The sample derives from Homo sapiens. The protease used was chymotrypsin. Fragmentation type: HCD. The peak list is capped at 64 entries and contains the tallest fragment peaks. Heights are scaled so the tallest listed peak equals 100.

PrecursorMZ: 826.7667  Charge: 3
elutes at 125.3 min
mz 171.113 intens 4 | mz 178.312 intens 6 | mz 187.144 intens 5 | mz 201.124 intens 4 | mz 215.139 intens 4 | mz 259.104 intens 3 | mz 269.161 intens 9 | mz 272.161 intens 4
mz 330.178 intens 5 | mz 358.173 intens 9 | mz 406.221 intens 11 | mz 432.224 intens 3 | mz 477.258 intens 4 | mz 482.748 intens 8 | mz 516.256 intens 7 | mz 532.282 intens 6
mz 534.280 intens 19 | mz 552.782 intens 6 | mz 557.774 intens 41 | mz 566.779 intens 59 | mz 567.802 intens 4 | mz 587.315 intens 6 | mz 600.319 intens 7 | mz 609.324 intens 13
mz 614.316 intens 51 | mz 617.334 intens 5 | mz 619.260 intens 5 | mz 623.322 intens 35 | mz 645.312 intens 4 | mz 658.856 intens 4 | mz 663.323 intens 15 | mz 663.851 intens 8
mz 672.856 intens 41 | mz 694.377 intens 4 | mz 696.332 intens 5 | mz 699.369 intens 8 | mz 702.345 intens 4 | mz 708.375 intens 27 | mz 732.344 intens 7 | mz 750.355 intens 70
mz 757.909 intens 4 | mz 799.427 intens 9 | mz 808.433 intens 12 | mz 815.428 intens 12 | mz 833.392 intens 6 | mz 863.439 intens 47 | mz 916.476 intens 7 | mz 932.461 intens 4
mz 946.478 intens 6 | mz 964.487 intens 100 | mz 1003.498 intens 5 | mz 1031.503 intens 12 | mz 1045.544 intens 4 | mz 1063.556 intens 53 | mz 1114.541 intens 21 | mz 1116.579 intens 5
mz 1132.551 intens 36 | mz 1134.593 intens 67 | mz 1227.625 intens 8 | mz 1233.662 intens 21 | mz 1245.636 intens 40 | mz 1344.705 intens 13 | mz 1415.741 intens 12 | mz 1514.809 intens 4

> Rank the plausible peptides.
  SGGGVTKDITDTLVAVTISEGAHHL (confidence 0.99)

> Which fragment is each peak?
171.11 int(VA), 187.14 int(IT-CO), 201.12 int(VT), 215.14 int(IT), 259.10 b4+, 269.16 y2+, 272.16 int(AVT), 330.18 a5+, 358.17 b5+, 406.22 y3+, 432.22 y8++, 477.26 y4+, 482.75 y9++, 516.26 b11++, 532.28 y10++, 534.28 y5+, 557.77 b12-H2O++, 566.78 b12++, 567.80 y11++, 587.32 b7+, 614.32 b13-H2O++, 617.33 y12++, 623.32 b13++, 645.31 y6-H2O+, 663.32 y6+, 663.85 b14-H2O++, 672.86 b14++, 699.37 b15-H2O++, 702.35 b8+, 708.38 b15++, 732.34 y7-H2O+, 750.36 y7+, 757.91 b16++, 799.43 b17-H2O++, 808.43 b17++, 815.43 b9+, 863.44 y8+, 916.48 b10+, 964.49 y9+, 1031.50 b11+, 1045.54 y10-H2O+, 1063.56 y10+, 1114.54 b12-H2O+, 1116.58 y11-H2O+, 1132.55 b12+, 1134.59 y11+, 1227.63 b13-H2O+, 1233.66 y12+, 1245.64 b13+, 1344.71 b14+, 1415.74 b15+, 1514.81 b16+

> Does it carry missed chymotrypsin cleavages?
Cleavage was missed after L13, for a total of 1.

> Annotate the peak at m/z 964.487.
That peak, m/z 964.487, is y9+: the last 9 residues (TISEGAHHL), charge 1+.

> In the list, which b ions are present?
b4, b5, b7, b8, b9, b10, b11, b12, b13, b14, b15, b16 and b17.

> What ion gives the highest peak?
The identity of the m/z 964.487 peak is y9+: the last 9 residues (TISEGAHHL), charge 1+.